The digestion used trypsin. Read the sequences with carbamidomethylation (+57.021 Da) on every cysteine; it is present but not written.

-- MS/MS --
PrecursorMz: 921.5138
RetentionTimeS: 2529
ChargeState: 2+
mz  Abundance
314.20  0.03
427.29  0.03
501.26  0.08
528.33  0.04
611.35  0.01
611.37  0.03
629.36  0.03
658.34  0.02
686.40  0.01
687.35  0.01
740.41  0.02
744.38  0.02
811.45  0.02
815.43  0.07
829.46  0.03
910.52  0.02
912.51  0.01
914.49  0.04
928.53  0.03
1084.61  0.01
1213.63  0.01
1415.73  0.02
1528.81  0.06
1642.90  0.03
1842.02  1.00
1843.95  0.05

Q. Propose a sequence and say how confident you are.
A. {"SLILTTEAVVADKPEQK": "very strong"}

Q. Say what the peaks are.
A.
| m/z | ion |
|---|---|
| 1842.02 | p |
| 501.26 | y_4 |
| 815.43 | y_7 |
| 1528.81 | y_14 |
| 528.33 | b_5 |
| 914.49 | y_8 |
| 314.20 | b_3 |
| 928.53 | b_9 |
| 427.29 | b_4 |
| 829.46 | b_8 |
| 611.37 | b_6-H2O |
| 629.36 | y_5 |
| 744.38 | y_6 |
| 1415.73 | y_13 |
| 811.45 | b_8-H2O |
| 740.41 | b_7-H2O |
| 910.52 | b_9-H2O |
| 1213.63 | y_11 |
| 1084.61 | y_10 |
| 912.51 | p-H2O 2+ |
| 611.35 | y_5-H2O |